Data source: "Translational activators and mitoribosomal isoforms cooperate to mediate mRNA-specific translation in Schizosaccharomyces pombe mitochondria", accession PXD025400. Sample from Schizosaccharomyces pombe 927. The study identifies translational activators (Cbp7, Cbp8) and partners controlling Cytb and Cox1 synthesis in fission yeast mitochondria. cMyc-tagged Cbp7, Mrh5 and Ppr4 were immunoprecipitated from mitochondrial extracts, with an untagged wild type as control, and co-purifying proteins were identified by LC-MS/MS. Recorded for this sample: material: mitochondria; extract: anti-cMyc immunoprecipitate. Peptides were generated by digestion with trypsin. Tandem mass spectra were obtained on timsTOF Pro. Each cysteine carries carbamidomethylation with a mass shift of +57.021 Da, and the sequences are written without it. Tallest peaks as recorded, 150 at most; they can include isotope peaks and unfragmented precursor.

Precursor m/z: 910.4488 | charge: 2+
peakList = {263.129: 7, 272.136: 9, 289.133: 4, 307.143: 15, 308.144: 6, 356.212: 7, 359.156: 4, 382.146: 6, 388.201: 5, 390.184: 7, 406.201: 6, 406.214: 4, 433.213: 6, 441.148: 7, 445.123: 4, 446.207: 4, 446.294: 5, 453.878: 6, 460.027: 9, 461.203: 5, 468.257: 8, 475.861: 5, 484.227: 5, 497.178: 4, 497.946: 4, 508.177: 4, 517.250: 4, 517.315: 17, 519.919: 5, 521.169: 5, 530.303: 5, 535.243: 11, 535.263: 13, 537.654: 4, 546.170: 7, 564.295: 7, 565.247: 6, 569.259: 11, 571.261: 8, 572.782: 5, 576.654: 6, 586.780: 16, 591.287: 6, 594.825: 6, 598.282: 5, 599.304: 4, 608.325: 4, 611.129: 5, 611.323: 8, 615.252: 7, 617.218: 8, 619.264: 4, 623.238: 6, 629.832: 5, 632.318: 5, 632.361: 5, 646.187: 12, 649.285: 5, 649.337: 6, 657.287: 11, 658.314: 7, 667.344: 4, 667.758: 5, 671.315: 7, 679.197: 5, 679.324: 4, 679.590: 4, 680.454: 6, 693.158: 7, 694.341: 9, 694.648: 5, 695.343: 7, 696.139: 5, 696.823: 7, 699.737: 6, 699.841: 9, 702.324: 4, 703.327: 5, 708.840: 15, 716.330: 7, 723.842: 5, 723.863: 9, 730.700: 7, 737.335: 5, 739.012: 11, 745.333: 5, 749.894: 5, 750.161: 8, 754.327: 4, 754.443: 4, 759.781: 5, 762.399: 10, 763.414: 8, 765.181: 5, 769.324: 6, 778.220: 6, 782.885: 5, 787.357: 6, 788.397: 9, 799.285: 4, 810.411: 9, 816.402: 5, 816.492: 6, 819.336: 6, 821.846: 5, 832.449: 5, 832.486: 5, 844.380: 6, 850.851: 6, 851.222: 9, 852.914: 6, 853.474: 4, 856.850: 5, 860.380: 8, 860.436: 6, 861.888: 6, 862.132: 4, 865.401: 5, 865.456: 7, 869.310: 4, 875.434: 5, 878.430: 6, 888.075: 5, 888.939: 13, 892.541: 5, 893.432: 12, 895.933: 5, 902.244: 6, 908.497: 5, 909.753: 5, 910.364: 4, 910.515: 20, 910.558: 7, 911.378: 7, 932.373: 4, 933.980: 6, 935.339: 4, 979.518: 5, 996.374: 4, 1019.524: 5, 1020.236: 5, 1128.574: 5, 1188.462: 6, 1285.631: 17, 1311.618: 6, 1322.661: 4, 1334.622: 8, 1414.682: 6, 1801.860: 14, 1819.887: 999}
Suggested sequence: TSGQSPSREELIEVCK [0.60]
Observed mass: 1818.883 Da
Explained peaks: y2 = 307.143; y3 = 406.214; y4 = 535.263; y8 = 1019.524; y12 2+ = 723.863; y14 2+ = 816.402; b5 = 461.203; b11 2+ = 586.780; b12 = 1285.631; b13 = 1414.682; y2-H2O = 289.133; y3-H2O = 388.201; y4-H2O = 517.250; precursor = 1819.887; y2 isotope = 308.144